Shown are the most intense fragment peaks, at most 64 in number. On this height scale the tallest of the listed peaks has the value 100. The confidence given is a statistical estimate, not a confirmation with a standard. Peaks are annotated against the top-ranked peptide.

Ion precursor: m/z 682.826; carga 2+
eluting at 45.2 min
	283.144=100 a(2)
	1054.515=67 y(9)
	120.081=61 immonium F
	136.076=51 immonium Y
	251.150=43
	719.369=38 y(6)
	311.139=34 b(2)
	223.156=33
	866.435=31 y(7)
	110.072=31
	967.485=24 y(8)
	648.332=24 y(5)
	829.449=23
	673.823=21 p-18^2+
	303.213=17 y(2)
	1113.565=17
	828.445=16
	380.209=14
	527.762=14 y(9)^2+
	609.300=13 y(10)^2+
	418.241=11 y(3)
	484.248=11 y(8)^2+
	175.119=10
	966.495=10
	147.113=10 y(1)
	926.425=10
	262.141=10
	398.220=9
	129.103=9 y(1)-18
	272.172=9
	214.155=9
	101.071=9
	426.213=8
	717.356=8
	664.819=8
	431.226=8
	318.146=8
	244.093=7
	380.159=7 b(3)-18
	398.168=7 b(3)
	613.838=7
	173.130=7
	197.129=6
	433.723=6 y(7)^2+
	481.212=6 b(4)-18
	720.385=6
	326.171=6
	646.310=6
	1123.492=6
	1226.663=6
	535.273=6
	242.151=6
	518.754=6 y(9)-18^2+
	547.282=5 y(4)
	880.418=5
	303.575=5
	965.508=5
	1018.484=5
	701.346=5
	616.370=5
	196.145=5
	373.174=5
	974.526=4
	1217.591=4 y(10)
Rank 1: FYSTFATEDRK
Chance of being right: 99%
Calculated monoisotopic mass: 1363.6408 Da
Explained intensity: 59%
Bonds covered: 10 of 10
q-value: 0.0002
Source protein: Enoyl-CoA hydratase, mitochondrial (ECHS1, Q58DM8)
Residues: 263-273
Protein's organism: Bos taurus
Measured neutral mass: 1363.637 Da
Specificity: one end was not made by the enzyme
Residues whose order the peaks leave open: none

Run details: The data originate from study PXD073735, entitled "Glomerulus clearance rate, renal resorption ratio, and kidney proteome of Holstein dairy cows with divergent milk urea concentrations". The sample was obtained from Bos taurus. The digesting enzyme was trypsin. The experiment used Q Exactive HF as its mass spectrometer.